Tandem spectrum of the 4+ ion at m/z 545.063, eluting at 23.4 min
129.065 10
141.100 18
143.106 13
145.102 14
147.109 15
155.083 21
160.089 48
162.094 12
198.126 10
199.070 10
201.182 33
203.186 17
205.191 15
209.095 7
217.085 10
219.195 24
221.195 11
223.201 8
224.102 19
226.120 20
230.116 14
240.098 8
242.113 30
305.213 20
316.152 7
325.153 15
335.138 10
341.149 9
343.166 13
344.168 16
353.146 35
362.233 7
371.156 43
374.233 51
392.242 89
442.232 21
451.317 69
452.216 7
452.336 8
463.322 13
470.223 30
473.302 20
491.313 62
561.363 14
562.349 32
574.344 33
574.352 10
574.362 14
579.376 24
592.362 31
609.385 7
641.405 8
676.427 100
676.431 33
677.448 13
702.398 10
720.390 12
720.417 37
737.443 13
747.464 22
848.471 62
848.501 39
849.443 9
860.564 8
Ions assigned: 224.102 int. PGS-H2O; 242.113 int. PGS; 305.213 intact tag; 316.152 int. SEV; 371.156 int. PGSE; 374.233 y4 2+; 392.242 b1; 451.317 y1; 463.322 a2; 470.223 int. PGSEV; 473.302 b2-H2O; 491.313 b2; 561.363 y2-H2O; 562.349 y2-NH3; 574.352 b3-H2O; 579.376 y2; 592.362 b3; 676.431 y3; 702.398 b4-H2O; 720.417 b4; 747.464 y4; 848.471 b5; 860.564 y5
Ranked matches:
1. (+304.21)-SVTQQPGSEVIAPQK(+304.21) [near certain, 99%]
Modifications: an iTRAQ 8-plex tag on the N-terminus and an iTRAQ 8-plex tag on K15
Matched intensity: 50%
Backbone bonds with an ion: 10 of 14
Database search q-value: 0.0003
Order not fixed by the main ion series: P6-V10

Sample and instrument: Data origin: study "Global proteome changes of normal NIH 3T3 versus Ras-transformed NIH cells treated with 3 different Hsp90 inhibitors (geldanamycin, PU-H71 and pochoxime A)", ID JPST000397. Organism(s): Mus musculus. Experimental condition: material: cultured fibroblast cells; time: 24 h treatment; medium: DMEM with 10% fetal bovine serum; mixed in run: normal NIH-3T3 and Ras-transformed NIH-3T3 cells treated with vehicle (DMSO), geldanamycin, PU-H71 or pochoxime A. Protease: trypsin. The instrument used was TripleTOF 5600.